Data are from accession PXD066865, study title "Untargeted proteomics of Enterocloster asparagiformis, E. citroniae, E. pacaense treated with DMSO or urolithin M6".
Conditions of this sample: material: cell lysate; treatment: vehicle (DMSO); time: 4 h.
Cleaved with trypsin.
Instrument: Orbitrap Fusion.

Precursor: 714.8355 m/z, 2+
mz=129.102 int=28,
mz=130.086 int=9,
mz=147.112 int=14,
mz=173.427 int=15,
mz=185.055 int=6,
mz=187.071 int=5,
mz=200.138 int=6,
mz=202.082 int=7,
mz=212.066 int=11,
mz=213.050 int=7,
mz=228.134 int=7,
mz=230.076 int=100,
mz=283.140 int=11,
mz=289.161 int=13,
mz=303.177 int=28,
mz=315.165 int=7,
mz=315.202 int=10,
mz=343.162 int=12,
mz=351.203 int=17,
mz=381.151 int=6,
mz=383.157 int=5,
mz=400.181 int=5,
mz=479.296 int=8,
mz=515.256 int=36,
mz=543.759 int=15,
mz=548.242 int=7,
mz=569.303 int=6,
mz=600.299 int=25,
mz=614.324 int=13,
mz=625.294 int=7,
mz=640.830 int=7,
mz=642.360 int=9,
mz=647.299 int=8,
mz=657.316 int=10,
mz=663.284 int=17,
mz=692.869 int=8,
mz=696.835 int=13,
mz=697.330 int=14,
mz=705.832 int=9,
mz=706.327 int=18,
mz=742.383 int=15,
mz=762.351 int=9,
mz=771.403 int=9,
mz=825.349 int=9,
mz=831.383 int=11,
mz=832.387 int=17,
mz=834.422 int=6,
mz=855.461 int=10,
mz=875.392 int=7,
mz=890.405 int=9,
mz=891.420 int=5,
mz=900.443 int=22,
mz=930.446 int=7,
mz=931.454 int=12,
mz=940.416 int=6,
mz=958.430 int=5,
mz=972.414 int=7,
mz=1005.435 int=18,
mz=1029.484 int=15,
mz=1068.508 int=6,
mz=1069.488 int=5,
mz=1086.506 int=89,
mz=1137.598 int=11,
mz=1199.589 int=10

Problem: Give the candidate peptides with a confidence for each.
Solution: DNIGEEEYKGFK
Confidence in the match: 99%
Alternatives: none

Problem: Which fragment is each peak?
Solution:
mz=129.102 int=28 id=y1-H2O,
mz=130.086 int=9 id=y1-NH3,
mz=147.112 int=14 id=y1,
mz=173.427 int=15 id=unassigned,
mz=185.055 int=6 id=unassigned,
mz=187.071 int=5 id=internal-GE,
mz=200.138 int=6 id=internal-NI-CO,
mz=202.082 int=7 id=a2,
mz=212.066 int=11 id=b2-H2O,
mz=213.050 int=7 id=b2-NH3,
mz=228.134 int=7 id=internal-NI,
mz=230.076 int=100 id=b2,
mz=283.140 int=11 id=unassigned,
mz=289.161 int=13 id=unassigned,
mz=303.177 int=28 id=unassigned,
mz=315.165 int=7 id=a3,
mz=315.202 int=10 id=unassigned,
mz=343.162 int=12 id=b3,
mz=351.203 int=17 id=y3,
mz=381.151 int=6 id=unassigned,
mz=383.157 int=5 id=b4-NH3,
mz=400.181 int=5 id=b4,
mz=479.296 int=8 id=y4,
mz=515.256 int=36 id=unassigned,
mz=543.759 int=15 id=y9^2,
mz=548.242 int=7 id=unassigned,
mz=569.303 int=6 id=unassigned,
mz=600.299 int=25 id=y10^2,
mz=614.324 int=13 id=unassigned,
mz=625.294 int=7 id=unassigned,
mz=640.830 int=7 id=unassigned,
mz=642.360 int=9 id=y5,
mz=647.299 int=8 id=unassigned,
mz=657.316 int=10 id=y11^2,
mz=663.284 int=17 id=unassigned,
mz=692.869 int=8 id=unassigned,
mz=696.835 int=13 id=unassigned,
mz=697.330 int=14 id=unassigned,
mz=705.832 int=9 id=prec-H2O^2,
mz=706.327 int=18 id=prec-NH3^2,
mz=742.383 int=15 id=unassigned,
mz=762.351 int=9 id=unassigned,
mz=771.403 int=9 id=y6,
mz=825.349 int=9 id=unassigned,
mz=831.383 int=11 id=unassigned,
mz=832.387 int=17 id=unassigned,
mz=834.422 int=6 id=unassigned,
mz=855.461 int=10 id=unassigned,
mz=875.392 int=7 id=unassigned,
mz=890.405 int=9 id=unassigned,
mz=891.420 int=5 id=unassigned,
mz=900.443 int=22 id=y7,
mz=930.446 int=7 id=unassigned,
mz=931.454 int=12 id=unassigned,
mz=940.416 int=6 id=unassigned,
mz=958.430 int=5 id=unassigned,
mz=972.414 int=7 id=unassigned,
mz=1005.435 int=18 id=unassigned,
mz=1029.484 int=15 id=y8,
mz=1068.508 int=6 id=y9-H2O,
mz=1069.488 int=5 id=y9-NH3,
mz=1086.506 int=89 id=y9,
mz=1137.598 int=11 id=unassigned,
mz=1199.589 int=10 id=y10
Probably co-isolated: HQDPGQVQDPGQLQVPDQR, charge 3, m/z 714.68; its peaks: y2 303.18, b3 381.15, y4 515.26, y5 614.32, b6 663.28, y6 742.38, b7 762.35, y7 855.46, b8 890.41, b9 1005.44, y10 1137.60